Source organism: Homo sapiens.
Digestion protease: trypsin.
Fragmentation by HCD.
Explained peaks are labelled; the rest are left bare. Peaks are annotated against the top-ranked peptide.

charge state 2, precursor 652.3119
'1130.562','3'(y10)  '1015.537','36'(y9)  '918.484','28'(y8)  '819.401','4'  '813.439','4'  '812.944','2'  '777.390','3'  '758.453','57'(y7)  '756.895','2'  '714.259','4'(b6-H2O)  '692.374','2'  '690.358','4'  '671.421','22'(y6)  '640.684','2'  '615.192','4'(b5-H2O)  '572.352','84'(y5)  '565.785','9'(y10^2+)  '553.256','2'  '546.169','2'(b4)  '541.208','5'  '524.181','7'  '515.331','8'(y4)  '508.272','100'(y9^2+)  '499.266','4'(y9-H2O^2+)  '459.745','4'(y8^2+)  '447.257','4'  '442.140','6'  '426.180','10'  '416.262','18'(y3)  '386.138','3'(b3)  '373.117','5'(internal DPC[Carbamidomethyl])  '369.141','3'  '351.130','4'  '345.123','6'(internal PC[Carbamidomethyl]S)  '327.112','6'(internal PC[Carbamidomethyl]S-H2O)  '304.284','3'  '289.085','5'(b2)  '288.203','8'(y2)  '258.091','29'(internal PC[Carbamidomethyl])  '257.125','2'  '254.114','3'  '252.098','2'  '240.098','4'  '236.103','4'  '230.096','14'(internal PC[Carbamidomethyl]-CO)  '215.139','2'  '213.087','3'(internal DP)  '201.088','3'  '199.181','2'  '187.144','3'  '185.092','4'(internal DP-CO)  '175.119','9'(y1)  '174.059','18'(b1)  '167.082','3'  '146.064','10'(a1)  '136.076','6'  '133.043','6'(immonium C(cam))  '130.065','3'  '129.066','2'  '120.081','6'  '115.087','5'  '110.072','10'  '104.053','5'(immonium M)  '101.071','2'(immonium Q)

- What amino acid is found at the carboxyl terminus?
  Arginine, written R.

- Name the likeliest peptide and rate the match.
  [Acetyl]-MDPC[Carbamidomethyl]SVGVQLR
Estimated confidence: confident, 99%
Competing matches: none close

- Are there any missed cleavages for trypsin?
  Missed cleavages: none.

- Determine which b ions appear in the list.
  b1, b2, b3 and b4.

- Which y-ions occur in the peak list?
  y1, y2, y3, y4, y5, y6, y7, y8, y9 and y10.